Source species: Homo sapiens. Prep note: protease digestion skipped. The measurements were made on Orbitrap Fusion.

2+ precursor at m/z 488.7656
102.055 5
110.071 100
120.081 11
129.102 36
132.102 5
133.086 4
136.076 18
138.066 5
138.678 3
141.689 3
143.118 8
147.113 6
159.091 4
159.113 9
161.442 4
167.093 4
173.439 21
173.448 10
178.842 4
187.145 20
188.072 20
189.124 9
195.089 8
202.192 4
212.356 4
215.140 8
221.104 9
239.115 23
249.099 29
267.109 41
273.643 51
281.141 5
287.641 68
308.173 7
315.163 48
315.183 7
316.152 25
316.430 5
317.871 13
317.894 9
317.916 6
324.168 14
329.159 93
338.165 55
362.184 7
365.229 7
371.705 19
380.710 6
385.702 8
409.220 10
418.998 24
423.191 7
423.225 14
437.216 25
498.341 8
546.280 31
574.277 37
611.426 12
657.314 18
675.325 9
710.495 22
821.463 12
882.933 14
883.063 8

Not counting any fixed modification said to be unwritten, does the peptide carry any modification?
No, none.

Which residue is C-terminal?
Leucine or isoleucine, symbol L/I.

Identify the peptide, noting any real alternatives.
1. HEIGHTLGL (prob. 99%)

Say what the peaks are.
102.055 (E immonium); 110.071 (H immonium); 132.102 (y1); 167.093 (int GH-CO); 187.145 (int TL-CO); 189.124 (y2); 195.089 (int GH); 215.140 (int TL); 239.115 (a2); 249.099 (b2-H2O); 267.109 (b2); 287.641 (b5(2+)); 308.173 (int IGH); 329.159 (b6-H2O(2+)); 338.165 (b6(2+)); 362.184 (b3-H2O); 385.702 (b7-H2O(2+)); 409.220 (a4); 423.225 (b8(2+)); 437.216 (b4); 546.280 (a5); 574.277 (b5); 657.314 (b6-H2O); 675.325 (b6); 821.463 (y8-H2O)

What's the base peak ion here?
That peak, m/z 110.071, is H immonium: the immonium ion of histidine.